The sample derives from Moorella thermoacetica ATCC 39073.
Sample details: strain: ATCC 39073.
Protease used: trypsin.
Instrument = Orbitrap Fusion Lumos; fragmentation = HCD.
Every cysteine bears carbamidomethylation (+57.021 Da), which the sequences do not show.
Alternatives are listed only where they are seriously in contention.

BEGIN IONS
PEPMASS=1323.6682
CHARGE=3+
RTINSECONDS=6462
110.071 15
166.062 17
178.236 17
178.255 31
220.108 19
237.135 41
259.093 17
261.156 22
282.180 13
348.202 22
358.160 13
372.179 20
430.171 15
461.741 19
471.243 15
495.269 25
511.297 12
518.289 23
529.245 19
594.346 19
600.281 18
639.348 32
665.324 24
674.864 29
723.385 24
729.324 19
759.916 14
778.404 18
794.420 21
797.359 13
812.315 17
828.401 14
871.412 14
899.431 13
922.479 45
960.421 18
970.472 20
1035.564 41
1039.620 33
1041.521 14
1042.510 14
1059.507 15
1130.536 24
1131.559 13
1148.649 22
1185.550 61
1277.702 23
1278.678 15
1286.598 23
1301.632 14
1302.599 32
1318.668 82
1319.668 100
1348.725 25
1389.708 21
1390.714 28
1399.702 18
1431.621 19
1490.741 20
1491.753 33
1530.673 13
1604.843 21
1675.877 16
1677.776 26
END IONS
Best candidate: VHPALVPLNHPLASVSDVFNAIFVEGDAVGETMFYGR
Estimated confidence: low
Marked peaks:
mz,ion
110.071,Imm-H
237.135,b2
960.421,y8
1059.507,y9
1130.536,y10
1302.599,y12
1431.621,y13
1530.673,y14
1677.776,y15